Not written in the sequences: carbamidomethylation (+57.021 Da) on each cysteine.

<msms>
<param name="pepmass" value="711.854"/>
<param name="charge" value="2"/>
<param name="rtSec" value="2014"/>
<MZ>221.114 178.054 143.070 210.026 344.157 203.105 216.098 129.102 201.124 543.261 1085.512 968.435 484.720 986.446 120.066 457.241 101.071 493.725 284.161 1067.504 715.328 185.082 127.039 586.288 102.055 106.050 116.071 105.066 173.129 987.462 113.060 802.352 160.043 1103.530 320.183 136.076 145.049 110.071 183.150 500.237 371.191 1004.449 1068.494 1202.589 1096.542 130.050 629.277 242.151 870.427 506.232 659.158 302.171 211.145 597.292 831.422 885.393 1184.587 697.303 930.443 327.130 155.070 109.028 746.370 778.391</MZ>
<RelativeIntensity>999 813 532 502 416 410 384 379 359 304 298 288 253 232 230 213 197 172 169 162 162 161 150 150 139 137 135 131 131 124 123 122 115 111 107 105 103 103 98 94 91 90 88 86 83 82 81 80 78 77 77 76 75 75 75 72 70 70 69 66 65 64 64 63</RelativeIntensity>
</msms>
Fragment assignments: y1 +T = 120.066, y2 +T = 221.114, y3 +V = 320.183, b2 +SQ = 216.098, b3 +Q = 344.157, b4 +I = 457.241, b5 +E = 586.288, b6 +E = 715.328, b7 +S = 802.352, b9 +TT = 1004.449, b10 +V = 1103.530, b11 +V = 1202.589, y1-H2O = 102.055, y2-H2O = 203.105, y3-H2O = 302.171, b3-NH3 = 327.130, b8-H2O = 885.393, b9-H2O = 986.446, b10-H2O = 1085.512, b11-H2O = 1184.587, int QIE = 371.191, int QIEE = 500.237, imm(Q) = 101.071
Possible peptides:
1) SQQIEESTTVVTT (0.99)
PTMs: none
Calculated monoisotopic mass: 1421.6886 Da
Intensity explained: 41%
Backbone bonds with an ion: 10 of 12
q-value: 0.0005
Species: Homo sapiens
Measured neutral mass: 1421.693 Da

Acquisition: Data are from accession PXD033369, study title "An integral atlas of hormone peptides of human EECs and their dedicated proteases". The sample analysed here came from Homo sapiens. The sample: genotype: wild type. The spectra come from peptides that were not subjected to protease digestion. MS instrument: Orbitrap Exploris 480.